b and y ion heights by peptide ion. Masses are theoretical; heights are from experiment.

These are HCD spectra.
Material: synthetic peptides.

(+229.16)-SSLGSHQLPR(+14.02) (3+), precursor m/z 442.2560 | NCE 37
  143.597  4 [y2(2+)]
  189.135  87 [y1]
  286.187  62 [y2]
  332.698  34 [y5(2+)]
  376.214  6 [y6(2+)]
  399.271  55 [y3]
  399.719  14 [b6(2+)]
  404.234  34 [b2]
  463.748  16 [b7(2+)]
  517.318  8 [b3]
  527.330  100 [y4]
  574.340  36 [b4]
  661.372  41 [b5]
  664.389  13 [y5]
  798.431  7 [b6]
  808.442  11 [y7]

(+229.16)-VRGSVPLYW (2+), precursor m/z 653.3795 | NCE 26
  205.097  20 [y1]
  364.734  4 [b5(2+)]
  368.160  36 [y2]
  413.261  12 [b6(2+)]
  469.803  40 [b7(2+)]
  551.335  100 [b8(2+)]
  578.297  20 [y4]
  728.462  32 [b5]
  938.598  48 [b7]
  1101.662  24 [b8]

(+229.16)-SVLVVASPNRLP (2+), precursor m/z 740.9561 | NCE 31
  116.071  2 [y1]
  317.202  72 [b1]
  385.256  12 [y3]
  416.271  89 [b2]
  529.355  100 [b3]
  596.352  28 [y5]
  628.423  97 [b4]
  683.383  33 [y6]
  727.492  63 [b5]
  754.421  64 [y7]
  798.529  42 [b6]
  853.489  64 [y8]
  885.561  47 [b7]
  952.557  44 [y9]
  1065.641  42 [y10]
  1096.656  8 [b9]
  1164.710  19 [y11]
  1252.757  14 [b10]

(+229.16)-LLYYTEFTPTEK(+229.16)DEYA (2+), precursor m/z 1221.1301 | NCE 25
  343.254  34 [b1]
  456.338  53 [b2]
  619.402  59 [b3]
  782.465  45 [b4]
  854.446  20 [y5]
  883.513  27 [b5]
  973.040  25 [b12(2+)]
  983.488  7 [y6]
  1012.555  47 [b6]
  1030.553  100 [b13(2+)]
  1095.075  54 [b14(2+)]
  1159.624  49 [b7]
  1176.606  80 [b15(2+)]
  1181.589  99 [y8]
  1260.671  68 [b8]
  1282.636  41 [y9]
  1429.705  27 [y10]
  1558.747  10 [y11]
  1587.814  8 [b11]
  1659.795  12 [y12]
  1822.858  6 [y13]

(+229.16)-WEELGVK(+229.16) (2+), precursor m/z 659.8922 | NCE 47
  376.276  100 [y1]
  416.250  64 [b1]
  475.344  24 [y2]
  532.366  65 [y3]
  545.292  82 [b2]
  645.450  30 [y4]
  674.335  94 [b3]
  774.492  12 [y5]
  787.419  25 [b4]
  844.440  36 [b5]
  903.535  8 [y6]
  943.509  6 [b6]

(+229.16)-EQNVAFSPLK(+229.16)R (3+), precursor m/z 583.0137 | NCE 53
  175.119  47 [y1]
  359.213  49 [b1]
  371.760  3 [y4(2+)]
  415.276  2 [y5(2+)]
  487.271  66 [b2]
  532.377  3 [y2]
  601.314  100 [b3]
  700.383  22 [b4]
  742.514  5 [y4]
  771.420  16 [b5]
  829.546  3 [y5]
  918.488  2 [b6]
  976.614  2 [y6]
  1047.651  2 [y7]

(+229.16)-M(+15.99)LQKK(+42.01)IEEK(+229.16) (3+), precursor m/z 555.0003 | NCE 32
  373.725  10 [b4(2+)]
  374.226  3 [y4(2+)]
  376.276  31 [y1]
  458.778  33 [b5(2+)]
  459.279  15 [y5(2+)]
  505.318  35 [y2]
  515.320  7 [b6(2+)]
  579.841  2 [b7(2+)]
  634.361  100 [y3]
  746.443  9 [b4]
  747.445  44 [y4]
  916.549  2 [b5]
  917.551  13 [y5]

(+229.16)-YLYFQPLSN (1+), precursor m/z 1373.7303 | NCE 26
  393.234  5 [b1]
  430.230  8 [y4]
  506.318  10 [b2]
  558.288  2 [y5]
  669.381  18 [b3]
  816.449  25 [b4]
  944.508  100 [b5]
  1041.561  2 [b6]
  1154.645  17 [b7]
  1241.677  17 [b8]